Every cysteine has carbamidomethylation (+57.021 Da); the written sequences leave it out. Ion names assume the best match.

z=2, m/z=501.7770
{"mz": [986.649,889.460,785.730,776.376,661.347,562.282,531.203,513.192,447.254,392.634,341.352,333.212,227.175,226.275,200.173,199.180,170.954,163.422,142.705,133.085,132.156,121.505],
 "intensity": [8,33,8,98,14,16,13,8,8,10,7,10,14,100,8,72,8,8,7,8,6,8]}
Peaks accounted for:
ion	m/z
y3	333.21
y4	447.25
y5	562.28
y6	661.35
y7	776.38
y8	889.46
b2	227.18
a2	199.18
Best match: IIDVDNSVK, probability 99%
Theoretical neutral mass: 1001.5393 Da
Precursor mass error: +0.1 ppm
Intensity explained: 56%
Bonds covered: 6 of 8
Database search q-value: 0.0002
Protein's organism: Chlamydomonas reinhardtii
Order not fixed by the main ion series: S7-K9

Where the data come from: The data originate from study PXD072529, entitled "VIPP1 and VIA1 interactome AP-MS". Species in the dataset: Synechocystis sp. PCC 6803 and Chlamydomonas reinhardtii. Sample details: extract: co-immunoprecipitation eluate, in-gel trypsin digest. For digestion, trypsin was used. The technique used to fragment the peptides was HCD.